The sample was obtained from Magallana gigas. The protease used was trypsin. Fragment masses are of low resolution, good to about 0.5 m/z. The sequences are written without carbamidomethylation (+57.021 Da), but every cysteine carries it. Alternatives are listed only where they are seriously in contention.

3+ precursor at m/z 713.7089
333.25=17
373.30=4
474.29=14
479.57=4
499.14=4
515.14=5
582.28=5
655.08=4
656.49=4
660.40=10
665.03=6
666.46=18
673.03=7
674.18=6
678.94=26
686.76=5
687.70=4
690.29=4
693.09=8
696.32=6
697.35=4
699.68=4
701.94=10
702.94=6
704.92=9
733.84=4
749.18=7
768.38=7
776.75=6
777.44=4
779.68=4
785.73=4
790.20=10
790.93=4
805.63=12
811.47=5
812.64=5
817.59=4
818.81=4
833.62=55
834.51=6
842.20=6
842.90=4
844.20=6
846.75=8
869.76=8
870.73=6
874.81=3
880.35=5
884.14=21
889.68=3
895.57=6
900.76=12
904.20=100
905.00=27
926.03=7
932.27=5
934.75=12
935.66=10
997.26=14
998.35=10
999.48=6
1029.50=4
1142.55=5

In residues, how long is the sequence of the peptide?
Residues: 17.

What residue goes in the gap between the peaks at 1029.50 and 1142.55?
The gap is 113.05, which matches leucine or isoleucine (L/I), residue mass 113.08.

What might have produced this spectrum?
1. NVRPDYVNAIWHIIDWK 0.99

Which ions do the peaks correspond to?
904.20 -> b15^2, 333.25 -> y2, 997.26 -> b16^2, 790.20 -> b13^2, 811.47 -> y6, 1142.55 -> b10, 582.28 -> b5, 1029.50 -> b9

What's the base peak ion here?
m/z 904.20 corresponds to b15^2, i.e. the first 15 residues (NVRPDYVNAIWHIID), charge 2+.

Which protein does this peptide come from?
Superoxide dismutase (A0A8W8JBN8), residues 214 to 230 (shared; other genes: 6).

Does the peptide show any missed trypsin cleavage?
None.

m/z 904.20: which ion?
Peak m/z 904.20 -> b15^2: the first 15 residues (NVRPDYVNAIWHIID), charge 2+.